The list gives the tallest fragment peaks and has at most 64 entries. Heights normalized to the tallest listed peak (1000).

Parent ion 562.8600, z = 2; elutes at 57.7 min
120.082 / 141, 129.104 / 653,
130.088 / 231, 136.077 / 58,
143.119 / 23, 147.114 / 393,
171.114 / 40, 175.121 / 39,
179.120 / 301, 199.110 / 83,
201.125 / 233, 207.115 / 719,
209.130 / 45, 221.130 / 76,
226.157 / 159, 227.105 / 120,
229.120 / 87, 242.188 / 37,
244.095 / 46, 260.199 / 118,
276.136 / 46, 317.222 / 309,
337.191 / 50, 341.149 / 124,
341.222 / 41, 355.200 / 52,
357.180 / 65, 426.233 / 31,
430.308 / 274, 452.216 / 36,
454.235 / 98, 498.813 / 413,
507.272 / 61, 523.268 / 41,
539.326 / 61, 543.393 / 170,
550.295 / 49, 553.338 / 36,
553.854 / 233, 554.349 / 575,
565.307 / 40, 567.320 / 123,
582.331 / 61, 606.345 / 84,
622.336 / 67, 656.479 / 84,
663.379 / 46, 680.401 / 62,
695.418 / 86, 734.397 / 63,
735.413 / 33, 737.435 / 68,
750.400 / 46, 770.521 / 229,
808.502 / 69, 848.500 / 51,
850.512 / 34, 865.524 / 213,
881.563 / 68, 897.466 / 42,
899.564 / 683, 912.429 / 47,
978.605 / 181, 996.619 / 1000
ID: KPENLLLGLK
Probability correct: 0.99
Could also be: none
Modified residues: none; Precursor error: +8.0 ppm; Matched intensity: 75%; Backbone bonds with an ion: 9 of 9; From protein: Aurora kinase B (AURKB, Q96GD4); Species: Homo sapiens; Order not fixed by the main ion series: none
Fragment matches: 147.114 (y1) | 260.199 (y2) | 317.222 (y3) | 430.308 (y4) | 543.393 (y5) | 656.479 (y6) | 770.521 (y7) | 899.564 (y8) | 996.619 (y9) | 498.813 (y9++) | 226.157 (b2) | 355.200 (b3) | 582.331 (b5) | 695.418 (b6) | 808.502 (b7) | 865.524 (b8) | 978.605 (b9) | 129.104 (y1-H2O) | 130.088 (y1-NH3) | 242.188 (y2-H2O) | 881.563 (y8-H2O) | 209.130 (b2-NH3) | 337.191 (b3-H2O) | 452.216 (b4-NH3) | 565.307 (b5-NH3) | 848.500 (b8-NH3) | 553.854 (parent-H2O++) | 554.349 (parent-NH3++) | 143.119 (int. LG-CO) | 171.114 (int. LG) | 199.110 (int. PE-CO) | 227.105 (int. PE) | 244.095 (int. EN) | 341.149 (int. PEN) | 341.222 (int. NLL) | 357.180 (int. ENL) | 454.235 (int. PENL) | 567.320 (int. PENLL) | 680.401 (int. PENLLL)

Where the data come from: The sample was sourced from Homo sapiens. Peptides were fragmented with HCD.